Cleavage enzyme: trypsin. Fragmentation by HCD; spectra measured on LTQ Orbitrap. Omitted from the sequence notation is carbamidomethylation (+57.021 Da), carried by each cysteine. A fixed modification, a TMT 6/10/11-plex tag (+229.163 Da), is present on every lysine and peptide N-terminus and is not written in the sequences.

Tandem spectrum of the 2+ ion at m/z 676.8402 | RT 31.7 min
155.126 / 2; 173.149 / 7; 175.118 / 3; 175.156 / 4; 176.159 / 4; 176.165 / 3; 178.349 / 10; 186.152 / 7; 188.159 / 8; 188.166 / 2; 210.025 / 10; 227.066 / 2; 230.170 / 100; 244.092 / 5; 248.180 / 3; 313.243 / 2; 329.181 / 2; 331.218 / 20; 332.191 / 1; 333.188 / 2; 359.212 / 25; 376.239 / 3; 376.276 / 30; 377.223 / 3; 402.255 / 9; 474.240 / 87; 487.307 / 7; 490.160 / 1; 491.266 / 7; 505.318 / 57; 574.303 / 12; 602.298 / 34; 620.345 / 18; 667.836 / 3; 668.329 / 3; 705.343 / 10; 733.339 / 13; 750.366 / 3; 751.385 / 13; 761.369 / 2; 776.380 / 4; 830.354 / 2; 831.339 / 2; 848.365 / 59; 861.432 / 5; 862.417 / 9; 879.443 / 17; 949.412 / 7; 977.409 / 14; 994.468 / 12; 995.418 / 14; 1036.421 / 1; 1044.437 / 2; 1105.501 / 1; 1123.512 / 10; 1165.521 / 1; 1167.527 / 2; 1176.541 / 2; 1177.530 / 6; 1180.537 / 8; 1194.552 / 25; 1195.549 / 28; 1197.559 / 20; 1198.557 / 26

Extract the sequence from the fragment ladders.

The precursor at m/z 676.8402, charge 2+, has a neutral mass of 1351.666 Da.

Take water plus a proton (19.018) as the start and read the y series from the C-terminus:
y1 376.276: +357.258 = K(+229.16)
y2 505.318: +129.042 = E
y3 620.345: +115.027 = D
y4 751.385: +131.040 = M
y5 879.443: +128.058 = Q
y6 994.468: +115.025 = D
What is left from the last y ion to MH+: 358.21 = E with the terminal +229.16

b ions in order from the N-terminus, measured from a proton (1.007):
b1 359.212: +358.205 = E with the terminal +229.16
b2 474.240: +115.028 = D
b3 602.298: +128.058 = Q
b4 733.339: +131.041 = M
b5 848.365: +115.026 = D
b6 977.409: +129.044 = E
Gap between the last b ion and the whole peptide (MH+, less water): 357.25 = K(+229.16)

Peptide matched to the spectrum: EDQMDEK, computed mass 1351.670 Da.

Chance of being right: 99%
Annotation: y1 376.276, y2 505.318, y3 620.345, y4 751.385, y5 879.443, y6 994.468, b1 359.212, b2 474.240, b3 602.298, b4 733.339, b5 848.365, b6 977.409, y2-H2O 487.307, y5-H2O 861.432, y5-NH3 862.417, b5-H2O 830.354, b5-NH3 831.339, a1 331.218, a3 574.303, a4 705.343, a6 949.412, parent-H2O 2+ 667.836, parent-NH3 2+ 668.329, internal DQ 244.092, internal DQMD 490.160, cleaved tag 230.170